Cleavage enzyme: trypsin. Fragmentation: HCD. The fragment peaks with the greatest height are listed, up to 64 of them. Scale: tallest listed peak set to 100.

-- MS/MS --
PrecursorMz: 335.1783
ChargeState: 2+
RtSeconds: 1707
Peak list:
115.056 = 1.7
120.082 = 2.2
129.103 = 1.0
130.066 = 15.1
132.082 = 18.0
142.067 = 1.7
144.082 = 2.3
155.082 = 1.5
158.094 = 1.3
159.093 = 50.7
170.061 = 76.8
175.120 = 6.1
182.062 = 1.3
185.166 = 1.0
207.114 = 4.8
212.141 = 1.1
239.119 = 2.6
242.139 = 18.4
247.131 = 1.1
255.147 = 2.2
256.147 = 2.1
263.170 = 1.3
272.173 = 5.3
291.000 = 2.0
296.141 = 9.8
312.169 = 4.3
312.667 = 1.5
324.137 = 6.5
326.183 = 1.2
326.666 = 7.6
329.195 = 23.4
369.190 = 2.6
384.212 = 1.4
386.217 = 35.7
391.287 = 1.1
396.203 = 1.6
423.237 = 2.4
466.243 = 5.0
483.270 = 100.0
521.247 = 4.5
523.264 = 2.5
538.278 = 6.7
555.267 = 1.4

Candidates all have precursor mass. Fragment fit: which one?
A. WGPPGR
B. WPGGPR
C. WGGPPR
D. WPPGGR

The answer is B. The b and y ion matches total 4 for A, 6 for B, 4 for C and 4 for D.

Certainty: confident, 99%
Labelled peaks:
155.082  int. PG
158.094  y1-NH3
159.093  imm(W)
175.120  y1
242.139  y5²⁺
255.147  y2-NH3
256.147  a2
272.173  y2
312.169  y3-NH3
326.666  parent-NH3²⁺
329.195  y3
369.190  y4-NH3
386.217  y4
466.243  y5-NH3
483.270  y5